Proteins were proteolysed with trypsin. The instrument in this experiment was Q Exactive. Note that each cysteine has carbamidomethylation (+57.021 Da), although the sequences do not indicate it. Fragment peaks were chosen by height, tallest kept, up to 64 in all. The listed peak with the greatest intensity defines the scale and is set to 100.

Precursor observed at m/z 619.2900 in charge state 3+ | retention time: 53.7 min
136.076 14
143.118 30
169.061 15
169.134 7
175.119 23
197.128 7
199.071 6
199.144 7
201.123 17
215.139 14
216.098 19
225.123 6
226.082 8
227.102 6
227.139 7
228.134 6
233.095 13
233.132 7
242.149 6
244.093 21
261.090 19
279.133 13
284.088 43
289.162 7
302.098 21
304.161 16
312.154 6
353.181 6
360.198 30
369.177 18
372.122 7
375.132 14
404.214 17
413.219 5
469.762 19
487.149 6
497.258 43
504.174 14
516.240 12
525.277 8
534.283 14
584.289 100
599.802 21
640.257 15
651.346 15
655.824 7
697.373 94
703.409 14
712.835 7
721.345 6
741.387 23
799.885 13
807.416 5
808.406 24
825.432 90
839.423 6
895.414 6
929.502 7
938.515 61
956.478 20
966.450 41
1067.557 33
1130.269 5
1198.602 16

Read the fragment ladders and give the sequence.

Charge 3+ and m/z 619.2900 put the neutral mass of the precursor at 1854.848 Da.

y-ion ladder, read starting at the C-terminus, from H2O plus a proton (19.018):
y1 175.119: +156.101 = R
y2 289.162: +114.043 = N
y3 360.198: +71.036 = A
y4 497.258: +137.060 = H
y5 584.289: +87.031 = S
y6 697.373: +113.084 = L/I
y7 825.432: +128.059 = Q
y8 938.515: +113.083 = L/I
y9 1067.557: +129.042 = E
y10 1198.602: +131.045 = M
From the final y ion to the full peptide (MH+): 657.25 = a gap, not read here

Together the steps give {657.25}MELQLSHANR, with each open stretch written as its mass. Leu and Ile weigh the same, so both are written L.

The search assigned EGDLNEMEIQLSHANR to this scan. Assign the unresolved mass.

- EGDLNE: calculated 657.261, observed 657.25
The whole peptide comes to 1854.853 Da, against 1854.848 measured.

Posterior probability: 0.99
Interpreted peaks:
m/z 584.289: y(5)
m/z 697.373: y(6)
m/z 825.432: y(7)
m/z 938.515: y(8)
m/z 497.258: y(4)
m/z 284.088: b(3)-H2O
m/z 1067.557: y(9)
m/z 360.198: y(3)
m/z 808.406: y(7)-NH3
m/z 175.119: y(1)
m/z 302.098: b(3)
m/z 599.802: y(10)++
m/z 244.093: internal NE
m/z 261.090: internal EM
m/z 469.762: y(8)++
m/z 216.098: internal NE-CO
m/z 404.214: y(7)-H2O++
m/z 201.123: internal LS
m/z 1198.602: y(10)
m/z 640.257: b(6)-H2O
m/z 169.061: b(2)-H2O
m/z 504.174: internal NEME
m/z 375.132: internal NEM
m/z 534.283: y(9)++
m/z 233.095: internal EM-CO
m/z 226.082: internal NE-H2O
m/z 525.277: y(9)-H2O++
m/z 289.162: y(2)
m/z 712.835: y(12)-NH3++
m/z 721.345: y(12)++
m/z 228.134: internal LN
m/z 242.149: internal IQ
m/z 413.219: y(7)++
m/z 807.416: y(7)-H2O